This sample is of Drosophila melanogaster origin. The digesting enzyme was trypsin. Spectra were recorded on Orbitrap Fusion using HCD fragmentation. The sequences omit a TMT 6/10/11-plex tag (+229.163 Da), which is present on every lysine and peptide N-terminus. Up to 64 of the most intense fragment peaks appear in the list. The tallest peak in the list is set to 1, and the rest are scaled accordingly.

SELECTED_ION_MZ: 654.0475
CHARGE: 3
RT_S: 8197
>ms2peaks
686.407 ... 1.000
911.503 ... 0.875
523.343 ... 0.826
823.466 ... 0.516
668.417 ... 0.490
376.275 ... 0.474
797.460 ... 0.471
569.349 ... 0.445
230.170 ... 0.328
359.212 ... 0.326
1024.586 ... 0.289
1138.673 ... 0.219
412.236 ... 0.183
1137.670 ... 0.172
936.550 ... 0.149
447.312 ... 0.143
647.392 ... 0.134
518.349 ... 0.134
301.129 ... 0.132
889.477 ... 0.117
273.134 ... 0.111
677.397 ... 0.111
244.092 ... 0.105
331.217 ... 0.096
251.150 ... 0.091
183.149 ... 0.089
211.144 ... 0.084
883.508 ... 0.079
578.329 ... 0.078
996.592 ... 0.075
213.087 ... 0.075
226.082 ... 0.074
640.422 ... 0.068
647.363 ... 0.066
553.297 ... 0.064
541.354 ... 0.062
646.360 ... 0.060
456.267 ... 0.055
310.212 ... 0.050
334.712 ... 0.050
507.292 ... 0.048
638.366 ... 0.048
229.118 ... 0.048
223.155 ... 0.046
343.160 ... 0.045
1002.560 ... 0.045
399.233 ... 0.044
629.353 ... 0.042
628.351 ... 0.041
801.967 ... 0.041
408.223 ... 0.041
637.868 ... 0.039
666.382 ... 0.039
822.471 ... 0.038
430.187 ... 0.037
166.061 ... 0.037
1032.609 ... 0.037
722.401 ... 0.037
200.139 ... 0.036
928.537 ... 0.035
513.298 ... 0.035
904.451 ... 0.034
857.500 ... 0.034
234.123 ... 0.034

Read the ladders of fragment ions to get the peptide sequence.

The 3+ precursor at m/z 654.0475 corresponds to a neutral mass of 1959.121 Da.

The y series goes from the C-terminus, and its starting value is water plus a proton (19.018):
y1 376.275: +357.257 = K(+229.16)
y2 523.343: +147.068 = F
y3 686.407: +163.064 = Y
y4 823.466: +137.059 = H
y5 936.550: +113.084 = L/I
The whole peptide (MH+) lies 1023.58 above the last y ion, matching an unread stretch

We read the b series from the N-terminus, starting from a proton (1.007):
b1 359.212: +358.205 = E with the terminal +229.16
b2 456.267: +97.055 = P
b3 569.349: +113.082 = L/I
b4 668.417: +99.068 = V
b5 797.460: +129.043 = E
b6 911.503: +114.043 = N
b7 1024.586: +113.083 = L/I
b8 1137.670: +113.084 = L/I

Peptide match EPLVENILHYFK; calc. mass 1959.124 Da. The masses do not tell L from I, so that choice is not read from the ladders.

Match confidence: 0.99
Labelled peaks: 686.407 y3, 911.503 b6, 523.343 y2, 823.466 y4, 668.417 b4, 376.275 y1, 797.460 b5, 569.349 b3, 230.170 cleaved tag, 359.212 b1, 1024.586 b7, 1138.673 b8 M+1, 412.236 y4²⁺, 1137.670 b8, 936.550 y5, 301.129 internal-HY, 273.134 internal-HY-CO, 244.092 internal-EN, 331.217 a1, 251.150 internal-LH, 183.149 internal-PL-CO, 211.144 internal-PL, 883.508 a6, 996.592 a7, 226.082 internal-EN-H2O, 640.422 a4, 553.297 internal-PLVEN, 541.354 a3, 456.267 b2, 310.212 internal-PLV, 638.366 b9²⁺ M+1, 229.118 internal-VE, 223.155 internal-LH-CO, 343.160 internal-VEN, 629.353 b9-NH3²⁺, 637.868 b9²⁺, 666.382 internal-PLVENI, 1032.609 y6-NH3